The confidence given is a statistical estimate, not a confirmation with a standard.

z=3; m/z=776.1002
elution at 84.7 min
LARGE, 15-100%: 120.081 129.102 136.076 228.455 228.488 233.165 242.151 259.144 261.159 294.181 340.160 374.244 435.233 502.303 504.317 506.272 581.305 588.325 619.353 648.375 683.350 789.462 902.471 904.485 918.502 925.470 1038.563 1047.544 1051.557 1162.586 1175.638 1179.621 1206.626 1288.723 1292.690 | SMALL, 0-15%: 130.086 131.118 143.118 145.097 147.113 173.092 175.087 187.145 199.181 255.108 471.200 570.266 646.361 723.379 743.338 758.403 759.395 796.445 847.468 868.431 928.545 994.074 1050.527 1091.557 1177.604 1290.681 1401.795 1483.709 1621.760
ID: TTHMVLLEIIKEEGLLAPYR - 99%
Modified residues: none | Molecular formula: C106H176N26O30S | Theoretical neutral mass: 2325.2766 Da | Error: +0.9 ppm | Share of listed intensity explained: 25% | Protein match: Peroxisomal membrane protein PMP34 (SLC25A17, O43808) | Position in protein: 47-66 | Taxon: Homo sapiens | Observed mass: 2325.279 Da | Order not fixed by the main ion series: T1-H3, G14-L15, P18-R20
Annotation: 1047.544 = y9, 1175.638 = y10, 918.502 = y8, 789.462 = y7, 925.470 = b8, 340.160 = b3, 506.272 = y4, 435.233 = y3, 619.353 = y5, 683.350 = b6, 1288.723 = y11, 136.076 = imm Y, 588.325 = y10++, 1038.563 = b9, 570.266 = b5, 928.545 = y16++, 471.200 = b4, 796.445 = b7, 1401.795 = y12, 994.074 = y17++

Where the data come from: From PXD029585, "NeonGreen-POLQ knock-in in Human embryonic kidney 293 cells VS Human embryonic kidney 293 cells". The sample was prepared from Homo sapiens. Sample conditions: strain: HEK-293T; material: nuclear extract; extract: mNeonGreen-Trap immunoprecipitation. Digest: trypsin. The instrument was Orbitrap Exploris 480, and the fragmentation method was HCD.